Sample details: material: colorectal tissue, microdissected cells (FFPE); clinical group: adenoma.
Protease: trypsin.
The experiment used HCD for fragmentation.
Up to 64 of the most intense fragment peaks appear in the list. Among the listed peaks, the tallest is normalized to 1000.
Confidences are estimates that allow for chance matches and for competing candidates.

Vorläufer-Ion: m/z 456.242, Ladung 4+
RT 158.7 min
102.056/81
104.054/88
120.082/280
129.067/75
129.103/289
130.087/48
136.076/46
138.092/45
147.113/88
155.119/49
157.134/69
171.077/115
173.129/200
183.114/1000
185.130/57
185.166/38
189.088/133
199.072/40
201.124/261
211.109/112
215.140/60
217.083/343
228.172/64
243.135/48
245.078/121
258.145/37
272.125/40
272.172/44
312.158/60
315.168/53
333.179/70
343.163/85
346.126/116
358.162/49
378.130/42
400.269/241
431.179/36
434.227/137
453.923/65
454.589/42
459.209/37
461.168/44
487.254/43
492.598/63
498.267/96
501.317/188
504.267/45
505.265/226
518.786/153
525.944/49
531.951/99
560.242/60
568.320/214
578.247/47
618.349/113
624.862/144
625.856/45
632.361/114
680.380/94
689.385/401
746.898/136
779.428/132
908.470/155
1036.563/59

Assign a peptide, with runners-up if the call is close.
#1 EVTDEIVKEFMTPRK, 99%

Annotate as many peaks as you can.
689.385 (y11^2+), 217.083 (internal TD), 129.103 (y1-18), 120.082 (immonium F), 201.124 (a2), 400.269 (y3), 568.320 (y9^2+), 501.317 (y4), 908.470 (y7), 518.786 (y8^2+), 624.862 (y10^2+), 746.898 (y12^2+), 189.088 (internal TD-28), 779.428 (y6), 245.078 (internal DE), 346.126 (internal TDE), 632.361 (y5), 211.109 (b2-18), 531.951 (y13^3+), 498.267 (y12^3+), 680.380 (y11-18^2+), 104.054 (immonium M), 147.113 (y1), 102.056 (a1), 228.172 (internal VK), 215.140 (internal EI-28), 312.158 (b3-18), 1036.563 (y8), 358.162 (internal DEI), 130.087 (y1-17), 243.135 (internal EI), 199.072 (internal TD-18), 459.209 (internal TDEI), 258.145 (internal KE)

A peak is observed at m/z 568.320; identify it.
The peak at m/z 568.320 is the ion y9^2+, which here means the last 9 residues (VKEFMTPRK), charge 2+.

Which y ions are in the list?
y1, y3, y4, y5, y6, y7, y8, y9, y10, y11, y12 and y13.